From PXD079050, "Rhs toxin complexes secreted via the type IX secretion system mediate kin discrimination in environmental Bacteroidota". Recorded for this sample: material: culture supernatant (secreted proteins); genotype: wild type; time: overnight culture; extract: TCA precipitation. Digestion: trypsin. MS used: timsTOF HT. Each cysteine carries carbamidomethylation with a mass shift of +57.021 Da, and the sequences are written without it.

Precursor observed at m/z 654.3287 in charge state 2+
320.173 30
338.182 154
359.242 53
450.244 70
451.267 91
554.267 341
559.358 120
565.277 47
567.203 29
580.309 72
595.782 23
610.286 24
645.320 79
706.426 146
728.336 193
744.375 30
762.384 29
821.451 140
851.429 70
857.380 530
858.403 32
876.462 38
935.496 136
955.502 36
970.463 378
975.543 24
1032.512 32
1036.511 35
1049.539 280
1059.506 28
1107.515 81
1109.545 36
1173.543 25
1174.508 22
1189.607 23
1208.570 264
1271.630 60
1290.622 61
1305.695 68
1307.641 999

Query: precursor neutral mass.
The expression (m/z − 1.00728) × 2 evaluates to 1306.643 Da.

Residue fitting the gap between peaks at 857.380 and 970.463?
Spacing 113.083 -> leucine or isoleucine (L/I), residue mass 113.084.

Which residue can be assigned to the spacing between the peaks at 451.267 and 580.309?
The gap equals 129.042 and corresponds to glutamate (E), which has a residue mass of 129.043.

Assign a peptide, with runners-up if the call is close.
VTHIEYDAFGR (almost certain)

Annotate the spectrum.
450.24 -> y4, 565.28 -> y5, 728.34 -> y6, 857.38 -> y7, 970.46 -> y8, 1107.52 -> y9, 554.27 -> y9²⁺, 1208.57 -> y10, 338.18 -> b3, 451.27 -> b4, 580.31 -> b5, 858.40 -> b7, 595.78 -> y10-H2O²⁺, 320.17 -> b3-H2O, 645.32 -> precursor-H2O²⁺, 1307.64 -> precursor